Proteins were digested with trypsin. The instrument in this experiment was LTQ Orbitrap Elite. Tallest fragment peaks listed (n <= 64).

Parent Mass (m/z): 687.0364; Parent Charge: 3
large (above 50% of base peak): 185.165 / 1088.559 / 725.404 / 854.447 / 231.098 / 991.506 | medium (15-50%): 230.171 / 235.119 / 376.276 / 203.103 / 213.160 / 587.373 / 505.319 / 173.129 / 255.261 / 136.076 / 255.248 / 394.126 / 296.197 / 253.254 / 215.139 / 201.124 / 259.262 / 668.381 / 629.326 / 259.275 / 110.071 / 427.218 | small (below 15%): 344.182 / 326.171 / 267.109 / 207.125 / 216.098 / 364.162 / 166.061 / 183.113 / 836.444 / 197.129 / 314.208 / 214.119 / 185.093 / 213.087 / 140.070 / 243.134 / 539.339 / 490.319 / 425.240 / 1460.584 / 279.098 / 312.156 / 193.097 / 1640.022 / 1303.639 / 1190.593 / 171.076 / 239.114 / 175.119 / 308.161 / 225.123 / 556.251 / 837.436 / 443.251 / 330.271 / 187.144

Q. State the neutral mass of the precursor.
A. From (m/z − 1.00728) × 3 we get 2058.087 Da.

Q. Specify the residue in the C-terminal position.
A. Lysine (K)

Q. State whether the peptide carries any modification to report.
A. Yes, it has a TMT 6/10/11-plex tag on K16.

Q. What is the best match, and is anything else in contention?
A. {"LVTELTVNTPHEGYEK[TMT6plex]": "99%"}

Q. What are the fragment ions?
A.
a2	185.165
y7	1088.559
y4	725.404
y5	854.447
internal TE	231.098
y6	991.506
whole tag	230.171
internal PH	235.119
y1	376.276
internal TE-28	203.103
b2	213.160
y2	505.319
internal VT-28	173.129
imm(Y)	136.076
b3-18	296.197
internal LT	215.139
internal VT	201.124
y3	668.381
imm(H)	110.071
internal TEL	344.182
internal TEL-18	326.171
internal HE	267.109
internal PH-28	207.125
internal NT	216.098
internal PHE	364.162
internal VT-18	183.113
y5-18	836.444
internal LT-18	197.129
b3	314.208
internal VN	214.119
internal TE-18	213.087
internal EL	243.134
b4-18	425.240
y9	1303.639
internal HE-28	239.114
internal EL-18	225.123
b4	443.251
internal LT-28	187.144

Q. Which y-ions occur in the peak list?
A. y1, y2, y3, y4, y5, y6, y7 and y9.